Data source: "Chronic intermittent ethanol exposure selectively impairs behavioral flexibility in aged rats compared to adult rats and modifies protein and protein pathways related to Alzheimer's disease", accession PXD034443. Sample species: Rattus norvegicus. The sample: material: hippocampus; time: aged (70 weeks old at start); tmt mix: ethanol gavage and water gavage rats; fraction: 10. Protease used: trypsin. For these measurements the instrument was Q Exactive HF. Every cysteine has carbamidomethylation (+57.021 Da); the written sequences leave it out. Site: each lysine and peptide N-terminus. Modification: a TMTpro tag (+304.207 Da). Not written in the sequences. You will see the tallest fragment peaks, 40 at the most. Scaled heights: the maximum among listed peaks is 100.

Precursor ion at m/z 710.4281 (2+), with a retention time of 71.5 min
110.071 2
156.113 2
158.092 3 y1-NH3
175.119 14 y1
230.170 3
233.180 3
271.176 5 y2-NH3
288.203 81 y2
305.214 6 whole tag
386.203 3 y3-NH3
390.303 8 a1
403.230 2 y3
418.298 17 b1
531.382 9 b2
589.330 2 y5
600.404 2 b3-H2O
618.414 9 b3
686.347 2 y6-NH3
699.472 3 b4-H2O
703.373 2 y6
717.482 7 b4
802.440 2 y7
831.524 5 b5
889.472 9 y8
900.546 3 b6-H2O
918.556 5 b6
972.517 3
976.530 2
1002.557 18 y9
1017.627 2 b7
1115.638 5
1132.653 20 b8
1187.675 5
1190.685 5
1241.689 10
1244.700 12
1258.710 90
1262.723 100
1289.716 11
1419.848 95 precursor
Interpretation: IISVNSVDLR (high)
Modifications: only the fixed ones
Precursor mass error: -0.1 ppm
Matched intensity: 57%
Bond coverage: 9 of 9
From protein: Disks large homolog 1 (Dlg1, Q62696)
Position in protein: 511-520
Organism: Rattus norvegicus
Measured neutral mass: 1418.842 Da
Order taken from the database: none